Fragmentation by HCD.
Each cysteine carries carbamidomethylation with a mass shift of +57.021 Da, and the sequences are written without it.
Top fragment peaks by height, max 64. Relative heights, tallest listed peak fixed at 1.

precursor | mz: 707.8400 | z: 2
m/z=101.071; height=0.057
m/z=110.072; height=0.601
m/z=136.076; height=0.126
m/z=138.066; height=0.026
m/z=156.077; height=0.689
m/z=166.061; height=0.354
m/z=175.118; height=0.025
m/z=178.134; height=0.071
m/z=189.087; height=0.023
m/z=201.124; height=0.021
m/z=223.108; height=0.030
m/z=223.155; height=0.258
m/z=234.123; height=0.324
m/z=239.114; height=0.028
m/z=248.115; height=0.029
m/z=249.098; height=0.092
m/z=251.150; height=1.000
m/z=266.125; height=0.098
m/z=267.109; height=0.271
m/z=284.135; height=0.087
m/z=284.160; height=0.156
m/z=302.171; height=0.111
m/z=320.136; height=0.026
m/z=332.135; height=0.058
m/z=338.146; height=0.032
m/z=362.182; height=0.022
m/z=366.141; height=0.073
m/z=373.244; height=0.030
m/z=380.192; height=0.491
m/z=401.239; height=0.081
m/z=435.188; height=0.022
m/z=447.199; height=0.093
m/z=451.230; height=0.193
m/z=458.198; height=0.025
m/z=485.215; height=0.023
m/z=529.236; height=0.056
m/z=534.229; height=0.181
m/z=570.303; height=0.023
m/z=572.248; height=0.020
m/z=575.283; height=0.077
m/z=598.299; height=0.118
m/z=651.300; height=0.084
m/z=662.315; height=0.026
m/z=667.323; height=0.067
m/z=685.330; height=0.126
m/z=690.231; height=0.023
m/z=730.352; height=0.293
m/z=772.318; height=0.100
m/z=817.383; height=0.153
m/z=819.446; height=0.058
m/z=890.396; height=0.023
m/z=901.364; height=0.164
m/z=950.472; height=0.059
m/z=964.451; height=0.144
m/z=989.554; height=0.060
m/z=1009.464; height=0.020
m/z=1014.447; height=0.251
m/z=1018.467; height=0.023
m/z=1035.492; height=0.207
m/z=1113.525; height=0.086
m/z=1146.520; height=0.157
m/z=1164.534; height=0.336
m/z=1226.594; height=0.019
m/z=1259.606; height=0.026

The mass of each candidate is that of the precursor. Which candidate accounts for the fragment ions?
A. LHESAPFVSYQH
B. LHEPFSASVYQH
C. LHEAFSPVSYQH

C, sequence LHEAFSPVSYQH. The b and y ions that match come to 10 for A, 9 for B and 16 for C.

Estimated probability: 0.99
Peak labels:
m/z 156.077: y1
m/z 284.135: y2
m/z 447.199: y3
m/z 534.229: y4
m/z 730.352: y6
m/z 817.383: y7
m/z 964.451: y8
m/z 1035.492: y9
m/z 1164.534: y10
m/z 651.300: y11²⁺
m/z 251.150: b2
m/z 380.192: b3
m/z 451.230: b4
m/z 598.299: b5
m/z 685.330: b6
m/z 1259.606: b11
m/z 138.066: y1-H2O
m/z 266.125: y2-H2O
m/z 267.109: y2-NH3
m/z 1018.467: y9-NH3
m/z 1146.520: y10-H2O
m/z 362.182: b3-H2O
m/z 667.323: b6-H2O
m/z 950.472: b9-H2O
m/z 223.155: a2
m/z 570.303: a5
m/z 284.160: int. SPV
m/z 320.136: int. HEA-H2O
m/z 338.146: int. HEA
m/z 435.188: int. EAFS
m/z 485.215: int. HEAF
m/z 575.283: int. PVSYQ
m/z 101.071: imm Q
m/z 110.072: imm H
m/z 136.076: imm Y